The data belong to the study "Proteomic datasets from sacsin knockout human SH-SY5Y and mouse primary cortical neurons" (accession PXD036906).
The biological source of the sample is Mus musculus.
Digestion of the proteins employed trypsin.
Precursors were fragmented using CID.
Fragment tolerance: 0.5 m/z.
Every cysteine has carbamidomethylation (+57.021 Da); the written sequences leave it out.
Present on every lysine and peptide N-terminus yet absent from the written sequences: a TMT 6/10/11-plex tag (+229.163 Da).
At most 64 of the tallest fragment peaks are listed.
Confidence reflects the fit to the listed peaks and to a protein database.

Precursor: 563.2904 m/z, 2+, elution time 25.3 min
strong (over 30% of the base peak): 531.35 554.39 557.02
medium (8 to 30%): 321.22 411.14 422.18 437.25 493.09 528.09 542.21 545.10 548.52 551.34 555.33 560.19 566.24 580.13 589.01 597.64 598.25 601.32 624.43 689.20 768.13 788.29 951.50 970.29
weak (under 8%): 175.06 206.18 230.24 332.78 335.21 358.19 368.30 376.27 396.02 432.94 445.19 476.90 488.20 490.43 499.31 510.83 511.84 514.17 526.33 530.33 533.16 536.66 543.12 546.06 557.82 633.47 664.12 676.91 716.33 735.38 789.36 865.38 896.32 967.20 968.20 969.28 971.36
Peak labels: 175.06 is y1+; 358.19 is b1+; 437.25 is y3+; 445.19 is b2+; 542.21 is b3-H2O+; 554.39 is prec-H2O++; 560.19 is b3+; 566.24 is y4+; 664.12 is y5-NH3+; 689.20 is b4+; 768.13 is y6+; 788.29 is b5+; 789.36 is b5+ iso1; 951.50 is b6+
Possible sequences:
- QSDEVYR, probability 0.99
Mods: only the fixed ones
Formula: C45[13C]4H77N12[15N]O17
Theoretical neutral mass: 1124.5665 Da
Error: -0.2 ppm
Explained intensity: 32%
Bonds covered: 6 of 6
Precursor neutral mass: 1124.566 Da